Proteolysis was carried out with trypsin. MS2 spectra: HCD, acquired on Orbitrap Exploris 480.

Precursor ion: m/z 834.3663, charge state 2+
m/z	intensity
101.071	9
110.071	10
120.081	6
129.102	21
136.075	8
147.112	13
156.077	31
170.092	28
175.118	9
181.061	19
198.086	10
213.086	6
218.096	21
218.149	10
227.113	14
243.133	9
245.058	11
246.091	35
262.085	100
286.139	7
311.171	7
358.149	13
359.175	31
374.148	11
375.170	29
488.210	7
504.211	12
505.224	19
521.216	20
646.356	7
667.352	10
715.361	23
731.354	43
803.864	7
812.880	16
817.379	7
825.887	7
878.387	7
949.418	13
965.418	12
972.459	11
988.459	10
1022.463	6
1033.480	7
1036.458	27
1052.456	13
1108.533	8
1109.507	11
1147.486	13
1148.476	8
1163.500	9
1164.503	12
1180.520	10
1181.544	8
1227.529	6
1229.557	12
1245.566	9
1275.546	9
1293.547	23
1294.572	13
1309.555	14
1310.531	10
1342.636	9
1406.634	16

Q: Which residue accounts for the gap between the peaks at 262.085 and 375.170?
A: The interval measures 113.085 and matches leucine or isoleucine (L/I), residue mass 113.084.

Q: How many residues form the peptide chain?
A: Length: 14 residues.

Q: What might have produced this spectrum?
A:
1. NM[+15.9949]IEQSSMPIFM[+15.9949]AH - 90%
2. NM[+15.9949]IEQSSM[+15.9949]PIFMAH - 10%
The peaks do not settle the modification site.

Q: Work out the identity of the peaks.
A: b2 = 262.085; y6 = 731.354; y1 = 156.077; b3 = 375.170; y9 = 1036.458; y11 = 1293.547; y4 = 521.216; y12 = 1406.634; y2 = 227.113; b11 = 1294.572; y8 = 949.418; y10-NH3 = 1147.486; b3-NH3 = 358.149; b4 = 504.211; y11-CH4SO = 1229.557; y10 = 1164.503; y9-CH4SO = 972.459; b2-NH3 = 245.058; y3 = 374.148; y6-CH4SO = 667.352; H immonium = 110.071; b2-CH4SO = 198.086; y12-CH4SO = 1342.636; int(IE) = 243.133; y11-H2O = 1275.546; Q immonium = 101.071; b3-CH4SO = 311.171; F immonium = 120.081